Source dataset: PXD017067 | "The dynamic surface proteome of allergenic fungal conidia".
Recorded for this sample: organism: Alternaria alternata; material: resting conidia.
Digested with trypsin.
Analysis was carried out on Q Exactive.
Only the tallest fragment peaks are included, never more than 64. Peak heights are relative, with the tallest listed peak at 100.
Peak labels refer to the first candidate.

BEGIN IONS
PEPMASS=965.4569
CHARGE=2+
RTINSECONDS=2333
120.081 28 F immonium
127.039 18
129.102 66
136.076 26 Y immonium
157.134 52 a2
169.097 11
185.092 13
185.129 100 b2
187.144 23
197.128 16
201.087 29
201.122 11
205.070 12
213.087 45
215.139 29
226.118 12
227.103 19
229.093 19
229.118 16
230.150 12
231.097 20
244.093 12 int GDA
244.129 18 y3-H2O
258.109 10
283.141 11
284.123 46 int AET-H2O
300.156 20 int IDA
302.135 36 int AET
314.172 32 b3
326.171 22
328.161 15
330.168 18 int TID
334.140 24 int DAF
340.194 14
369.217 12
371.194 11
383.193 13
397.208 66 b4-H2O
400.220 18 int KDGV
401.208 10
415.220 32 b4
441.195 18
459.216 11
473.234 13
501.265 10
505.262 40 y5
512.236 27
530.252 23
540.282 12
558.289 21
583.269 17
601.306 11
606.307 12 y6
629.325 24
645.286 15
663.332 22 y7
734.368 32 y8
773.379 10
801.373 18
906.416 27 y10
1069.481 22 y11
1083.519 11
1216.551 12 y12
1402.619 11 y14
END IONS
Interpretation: IAETIDAFYGDAGTKDGVS, firm
Mods: none; Calculated monoisotopic mass: 1928.9004 Da; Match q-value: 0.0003; Precursor neutral mass: 1928.899 Da